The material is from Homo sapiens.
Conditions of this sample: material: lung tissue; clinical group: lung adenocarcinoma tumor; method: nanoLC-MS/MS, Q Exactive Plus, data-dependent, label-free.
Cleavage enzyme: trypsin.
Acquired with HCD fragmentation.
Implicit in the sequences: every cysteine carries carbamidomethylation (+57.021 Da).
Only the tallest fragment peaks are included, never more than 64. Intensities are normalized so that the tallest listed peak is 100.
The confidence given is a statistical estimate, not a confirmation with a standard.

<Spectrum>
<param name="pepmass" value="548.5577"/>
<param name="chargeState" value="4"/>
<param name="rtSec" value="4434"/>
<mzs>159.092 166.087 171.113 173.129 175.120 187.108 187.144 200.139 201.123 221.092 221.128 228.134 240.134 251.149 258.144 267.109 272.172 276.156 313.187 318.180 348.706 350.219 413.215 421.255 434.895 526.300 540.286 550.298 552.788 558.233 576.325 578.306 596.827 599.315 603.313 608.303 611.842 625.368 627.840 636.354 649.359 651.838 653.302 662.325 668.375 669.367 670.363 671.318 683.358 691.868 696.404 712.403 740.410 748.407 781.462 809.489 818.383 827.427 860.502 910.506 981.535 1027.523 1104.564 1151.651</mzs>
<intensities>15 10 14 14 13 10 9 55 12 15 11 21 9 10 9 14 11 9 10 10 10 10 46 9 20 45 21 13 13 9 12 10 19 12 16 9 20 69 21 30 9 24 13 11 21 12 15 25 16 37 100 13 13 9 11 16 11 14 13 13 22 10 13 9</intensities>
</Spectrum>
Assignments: int LG at 171.113 | a(2) at 200.139 | b(2) at 228.134 | int IH at 251.149 | y(2)-H2O at 258.144 | int HE at 267.109 | y(2) at 276.156 | y(5)^2 at 313.187 | y(6)^2 at 348.706 | int VIH at 350.219 | y(3) at 413.215 | int AVIH at 421.255 | y(4) at 526.300 | b(5) at 599.315 | y(5) at 625.368 | b(11)^2 at 627.840 | b(12)-NH3^2 at 683.358 | b(12)^2 at 691.868 | y(6) at 696.404 | b(6) at 712.403 | y(13)^2 at 740.410 | b(13)^2 at 748.407 | y(7) at 809.489 | b(7) at 827.427
Suggested sequence: NIKDQLDKLGEQIAVIHEK
Est. probability: 99%
Formula: C96H163N27O31
Calculated monoisotopic mass: 2190.2008 Da
Share of listed intensity explained: 51%
Bond coverage: 11 of 18
Protein: Utrophin (UTRN, P46939)
Species: Homo sapiens
Observed mass: 2190.202 Da
Order not fixed by the main ion series: N1-I2, K3-Q5, K8-E11, E18-K19